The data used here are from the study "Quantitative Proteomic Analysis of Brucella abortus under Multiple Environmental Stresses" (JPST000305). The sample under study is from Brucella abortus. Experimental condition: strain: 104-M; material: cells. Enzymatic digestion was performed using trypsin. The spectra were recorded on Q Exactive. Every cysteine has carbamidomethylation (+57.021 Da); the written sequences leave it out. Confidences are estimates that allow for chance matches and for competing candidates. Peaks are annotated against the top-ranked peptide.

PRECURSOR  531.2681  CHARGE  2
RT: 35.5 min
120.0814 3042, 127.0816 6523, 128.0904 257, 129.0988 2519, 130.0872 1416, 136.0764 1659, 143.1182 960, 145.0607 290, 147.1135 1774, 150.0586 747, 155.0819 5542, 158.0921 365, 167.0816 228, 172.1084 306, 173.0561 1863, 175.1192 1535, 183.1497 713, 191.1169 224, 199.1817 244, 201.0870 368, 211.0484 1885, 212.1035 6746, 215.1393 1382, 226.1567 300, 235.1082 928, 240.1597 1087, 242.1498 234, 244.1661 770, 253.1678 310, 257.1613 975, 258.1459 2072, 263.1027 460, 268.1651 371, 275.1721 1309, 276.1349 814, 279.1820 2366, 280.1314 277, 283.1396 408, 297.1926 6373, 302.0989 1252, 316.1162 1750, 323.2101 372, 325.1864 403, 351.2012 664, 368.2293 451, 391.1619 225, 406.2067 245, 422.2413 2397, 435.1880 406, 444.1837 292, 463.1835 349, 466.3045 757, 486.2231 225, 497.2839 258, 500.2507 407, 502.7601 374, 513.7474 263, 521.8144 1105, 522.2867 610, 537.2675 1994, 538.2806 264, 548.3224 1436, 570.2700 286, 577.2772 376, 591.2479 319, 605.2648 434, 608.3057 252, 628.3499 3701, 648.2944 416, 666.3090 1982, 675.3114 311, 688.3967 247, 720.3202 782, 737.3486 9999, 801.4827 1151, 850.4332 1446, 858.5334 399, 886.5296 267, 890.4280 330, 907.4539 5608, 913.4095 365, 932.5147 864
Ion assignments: 147.1135 y1, 275.1721 y2, 422.2413 y3, 537.2675 y4, 666.3090 y5, 737.3486 y6, 850.4332 y7, 907.4539 y8, 502.7601 y9^2, 155.0819 b2, 212.1035 b3, 325.1864 b4, 130.0872 y1-17, 257.1613 y2-18, 258.1459 y2-17, 648.2944 y5-18, 720.3202 y6-17, 890.4280 y8-17, 297.1926 a4, 201.0870 internal-AE, 235.1082 internal-DF-28, 242.1498 internal-GIA, 263.1027 internal-DF, 268.1651 internal-PGI, 276.1349 internal-FQ, 316.1162 internal-AED, 391.1619 internal-DFQ, 463.1835 internal-AEDF, 120.0814 F immonium
Candidate: GPGIAEDFQK, 0.99
Formula: C47H72N12O16; Precursor mass error: +2.6 ppm; Backbone bonds with an ion: 9 of 9; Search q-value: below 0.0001; Protein's organism: Brucella abortus; Observed mass: 1060.522 Da